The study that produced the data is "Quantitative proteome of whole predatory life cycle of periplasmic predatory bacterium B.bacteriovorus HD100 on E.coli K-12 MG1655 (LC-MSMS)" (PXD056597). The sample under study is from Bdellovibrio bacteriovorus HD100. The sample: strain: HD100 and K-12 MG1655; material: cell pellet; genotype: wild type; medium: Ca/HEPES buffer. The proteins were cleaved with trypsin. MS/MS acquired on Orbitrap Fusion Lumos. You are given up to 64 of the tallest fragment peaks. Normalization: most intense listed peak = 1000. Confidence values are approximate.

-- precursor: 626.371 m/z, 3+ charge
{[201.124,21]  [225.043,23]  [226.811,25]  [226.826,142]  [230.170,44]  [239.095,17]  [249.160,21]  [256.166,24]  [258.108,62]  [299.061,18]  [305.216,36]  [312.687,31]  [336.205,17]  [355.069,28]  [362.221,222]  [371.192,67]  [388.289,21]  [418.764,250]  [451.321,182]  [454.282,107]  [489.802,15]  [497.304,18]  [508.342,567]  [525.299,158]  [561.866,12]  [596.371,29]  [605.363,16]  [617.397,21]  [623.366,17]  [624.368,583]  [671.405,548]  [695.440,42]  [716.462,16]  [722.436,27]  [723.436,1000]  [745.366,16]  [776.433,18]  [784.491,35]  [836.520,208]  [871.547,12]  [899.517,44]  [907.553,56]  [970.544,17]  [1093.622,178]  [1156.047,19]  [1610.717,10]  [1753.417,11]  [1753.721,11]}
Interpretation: [TMTpro]-GYVVLAADIYGK[TMTpro]
Reliability: near certain, 99%
Could also be: nothing close
Modified residues: a TMTpro tag on the N-terminus and a TMTpro tag on K12; Intensity explained: 76%; Bond coverage: 10 of 11; Source protein: Dienelactone hydrolase family protein (Bd0982, Q6MP81); Neutral mass: 1876.091 Da; Order not fixed by the main ion series: G1-Y2
Assignments:
- 256.166: LAA internal
- 258.108: AAD internal
- 305.216: cleaved tag
- 336.205: y3++
- 371.192: LAAD internal
- 451.321: y1
- 497.304: a2
- 508.342: y2
- 525.299: b2
- 596.371: a3
- 624.368: b3
- 671.405: y3
- 695.440: a4
- 723.436: b4
- 784.491: y4
- 836.520: b5
- 899.517: y5
- 907.553: b6
- 970.544: y6
- 1093.622: b8